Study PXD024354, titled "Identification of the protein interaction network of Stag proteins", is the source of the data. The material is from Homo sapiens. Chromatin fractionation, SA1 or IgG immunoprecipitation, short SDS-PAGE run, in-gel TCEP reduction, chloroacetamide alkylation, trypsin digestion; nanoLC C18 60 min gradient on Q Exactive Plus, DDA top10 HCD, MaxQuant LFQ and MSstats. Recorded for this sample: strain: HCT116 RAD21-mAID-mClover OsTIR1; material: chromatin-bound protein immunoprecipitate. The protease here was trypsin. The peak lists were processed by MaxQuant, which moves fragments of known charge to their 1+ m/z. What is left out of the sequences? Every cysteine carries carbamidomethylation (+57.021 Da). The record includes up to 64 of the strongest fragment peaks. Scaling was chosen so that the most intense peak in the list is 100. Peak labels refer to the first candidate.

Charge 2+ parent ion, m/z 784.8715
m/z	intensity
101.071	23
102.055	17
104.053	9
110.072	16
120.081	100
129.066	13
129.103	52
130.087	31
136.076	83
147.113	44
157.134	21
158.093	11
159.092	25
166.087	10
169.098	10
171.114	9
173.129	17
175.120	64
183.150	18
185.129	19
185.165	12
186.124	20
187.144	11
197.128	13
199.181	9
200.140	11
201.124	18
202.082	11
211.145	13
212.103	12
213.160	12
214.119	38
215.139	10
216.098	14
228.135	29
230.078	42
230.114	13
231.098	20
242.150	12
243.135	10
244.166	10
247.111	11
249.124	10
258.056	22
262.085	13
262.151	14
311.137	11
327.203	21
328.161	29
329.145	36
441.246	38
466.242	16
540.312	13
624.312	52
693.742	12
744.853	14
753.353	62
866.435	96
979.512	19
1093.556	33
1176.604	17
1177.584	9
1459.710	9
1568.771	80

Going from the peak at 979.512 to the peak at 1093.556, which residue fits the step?
The separation is 114.044, consistent with asparagine (N) at residue mass 114.043.

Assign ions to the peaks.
{"102.055": "Imm-E", "104.053": "Imm-M", "120.081": "Imm-F", "158.093": "y1-NH3", "175.120": "y1", "202.082": "a2", "216.098": "SAG internal", "230.078": "b2", "262.151": "y2", "311.137": "b3-H2O", "329.145": "b3", "466.242": "y4", "624.312": "y6", "753.353": "y7", "866.435": "y8", "979.512": "y9", "1093.556": "y10", "1176.604": "y11-CH4SO"}

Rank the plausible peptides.
NDVM[Oxidation]NLLESAGFSR
Certainty: very strong